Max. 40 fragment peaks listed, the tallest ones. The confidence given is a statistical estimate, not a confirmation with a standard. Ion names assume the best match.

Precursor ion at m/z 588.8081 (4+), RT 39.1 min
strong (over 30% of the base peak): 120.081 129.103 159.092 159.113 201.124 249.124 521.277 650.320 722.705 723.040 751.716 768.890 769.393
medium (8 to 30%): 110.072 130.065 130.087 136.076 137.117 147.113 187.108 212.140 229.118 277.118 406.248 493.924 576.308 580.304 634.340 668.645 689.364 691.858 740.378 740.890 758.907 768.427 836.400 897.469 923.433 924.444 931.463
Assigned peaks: y1 at 147.113, y3 at 406.248, y4 at 521.277, y5 at 650.320, y6 at 836.400, y7 at 923.433, y18^3+ at 722.705, y19^3+ at 751.716, b2 at 187.108, b14^2+ at 758.907, y1-18 at 129.103, y1-17 at 130.087, a2 at 159.113, imm(Y) at 136.076, imm(W) at 159.092, y18^3+ isotope at 723.040
Rank 1: VSTTYNKRPLPATSWEDMKK
Match confidence: 90%
Modified residues: none
Elemental formula: C104H166N28O32S
Mass error: +3.8 ppm
Share of listed intensity explained: 47%
Backbone bonds with an ion: 8 of 19
Protein: Zinc finger CCHC domain-containing protein 9 (ZCCHC9, Q8N567)
Protein's organism: Homo sapiens
Precursor neutral mass: 2351.203 Da
Order not shown by the fragments: T3-T13, M18-K19

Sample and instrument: Species of origin: Homo sapiens. Conditions of this sample: extract: whole proteome; method: triplex SILAC (light/medium/heavy), basic reversed-phase fractionation, Q Exactive; silac mix: light DMSO, medium lenalidomide 1 uM, heavy lenalidomide 10 uM; fraction: 10. For digestion, trypsin was used. The peptide ions were fragmented by HCD.